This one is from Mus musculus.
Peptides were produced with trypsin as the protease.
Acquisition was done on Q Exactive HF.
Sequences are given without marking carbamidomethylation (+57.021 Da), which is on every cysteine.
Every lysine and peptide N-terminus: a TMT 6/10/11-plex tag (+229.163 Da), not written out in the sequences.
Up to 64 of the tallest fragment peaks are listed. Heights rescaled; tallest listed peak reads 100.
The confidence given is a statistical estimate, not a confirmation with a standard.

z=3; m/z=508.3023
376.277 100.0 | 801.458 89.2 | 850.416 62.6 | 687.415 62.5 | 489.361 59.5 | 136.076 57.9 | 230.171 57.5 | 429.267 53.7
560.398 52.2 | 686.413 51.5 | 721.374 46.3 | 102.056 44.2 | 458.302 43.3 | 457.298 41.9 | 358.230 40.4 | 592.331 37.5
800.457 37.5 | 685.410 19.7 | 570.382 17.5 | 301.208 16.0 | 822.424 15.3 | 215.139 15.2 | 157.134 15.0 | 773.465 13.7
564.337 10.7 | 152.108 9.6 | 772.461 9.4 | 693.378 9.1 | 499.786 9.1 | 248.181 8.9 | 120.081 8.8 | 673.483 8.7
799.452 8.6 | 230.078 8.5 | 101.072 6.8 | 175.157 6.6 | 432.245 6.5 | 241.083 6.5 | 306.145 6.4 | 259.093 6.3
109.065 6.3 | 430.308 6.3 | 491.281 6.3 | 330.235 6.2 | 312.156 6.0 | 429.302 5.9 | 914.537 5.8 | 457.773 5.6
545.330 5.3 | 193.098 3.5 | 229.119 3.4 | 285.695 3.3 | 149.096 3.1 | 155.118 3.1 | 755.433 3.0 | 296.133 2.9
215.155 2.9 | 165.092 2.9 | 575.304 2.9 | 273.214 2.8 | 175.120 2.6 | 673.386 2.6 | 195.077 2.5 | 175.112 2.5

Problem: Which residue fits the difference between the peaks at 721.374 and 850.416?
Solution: The spacing of 129.042 matches glutamate (E), whose residue mass is 129.043.

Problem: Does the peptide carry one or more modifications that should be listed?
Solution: No, none to report.

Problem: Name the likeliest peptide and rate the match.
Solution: AQYEEIALK
ID confidence: 99%

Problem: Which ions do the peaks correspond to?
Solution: 376.277 -> y1; 850.416 -> b5; 489.361 -> y2; 136.076 -> immonium Y; 230.171 -> whole tag; 429.267 -> b2; 560.398 -> y3; 721.374 -> b4; 102.056 -> immonium E; 592.331 -> b3; 301.208 -> b1; 822.424 -> a5; 564.337 -> a3; 693.378 -> a4; 673.483 -> y4; 101.072 -> immonium Q; 241.083 -> internal-EE-H2O; 259.093 -> internal-EE; 914.537 -> y6-NH3; 457.773 -> y6-NH3 2+; 575.304 -> b3-NH3; 273.214 -> a1

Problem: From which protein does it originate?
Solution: Keratin, type II cytoskeletal 71 (Krt71, Q9R0H5), residues 307 to 315.

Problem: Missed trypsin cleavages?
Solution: No.

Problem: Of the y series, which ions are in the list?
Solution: y1, y2, y3 and y4.

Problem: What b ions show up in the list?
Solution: b1, b2, b3, b4 and b5.